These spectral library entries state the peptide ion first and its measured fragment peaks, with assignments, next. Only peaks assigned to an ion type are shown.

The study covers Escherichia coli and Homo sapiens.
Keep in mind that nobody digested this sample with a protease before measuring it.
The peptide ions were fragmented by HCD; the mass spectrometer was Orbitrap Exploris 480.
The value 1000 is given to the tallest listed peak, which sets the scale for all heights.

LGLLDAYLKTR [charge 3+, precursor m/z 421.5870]
[136.076]=101 = imm. Y
[143.118]=484 = a2
[159.075]=20 = int DA-CO
[171.113]=408 = b2
[175.119]=76 = y1
[187.071]=26 = int DA
[199.180]=157 = int LL-CO
[201.123]=57 = int LD-CO
[207.112]=32 = int AY-CO
[227.175]=62 = int LL
[229.118]=120 = int LD
[235.108]=20 = int AY
[242.185]=16 = int LK
[259.177]=17 = y4²⁺
[276.167]=98 = y2
[284.196]=97 = b3
[300.155]=74 = int LDA
[340.708]=53 = y5²⁺
[342.202]=48 = int LLD
[350.135]=36 = int DAY
[376.227]=218 = y6²⁺
[399.224]=52 = int GLLD
[404.262]=228 = y3
[433.740]=287 = y7²⁺
[463.220]=34 = int LDAY
[481.276]=33 = y8-H2O²⁺
[490.282]=516 = y8²⁺
[517.346]=366 = y4
[546.824]=135 = y9²⁺
[575.335]=454 = y10²⁺
[680.409]=404 = y5
[734.422]=16 = y6-NH3
[751.446]=469 = y6
[848.462]=35 = y7-H2O
[849.452]=48 = y7-NH3
[866.472]=1000 = y7
[961.544]=15 = y8-H2O
[962.537]=18 = y8-NH3
[979.556]=354 = y8
Posterior probability: 0.99

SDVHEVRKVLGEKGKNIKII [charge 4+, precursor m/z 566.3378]
[110.071]=566 = imm. H
[132.102]=716 = y1
[175.072]=258 = a2
[203.066]=441 = b2
[245.186]=569 = y2
[439.193]=204 = b4
[491.056]=178 = y17⁴⁺
[491.308]=267 = y17⁴⁺ isotope
[515.824]=498 = y18⁴⁺
[516.075]=477 = y18⁴⁺ isotope
[525.791]=199 = b9²⁺
[541.345]=161 = y10-H2O²⁺
[561.839]=200 = prec-H2O⁴⁺
[562.085]=402 = prec-NH3⁴⁺
[562.337]=285 = prec-NH3⁴⁺ isotope
[568.242]=210 = b5
[582.330]=166 = b10²⁺
[608.720]=221 = y16³⁺
[630.692]=354 = b17³⁺
[654.412]=505 = y17³⁺
[673.390]=1000 = b18³⁺
[675.360]=247 = b12²⁺
[687.435]=183 = y18³⁺
[711.087]=609 = b19³⁺
[739.407]=253 = b13²⁺
[945.531]=327 = b17²⁺
Posterior probability: 0.99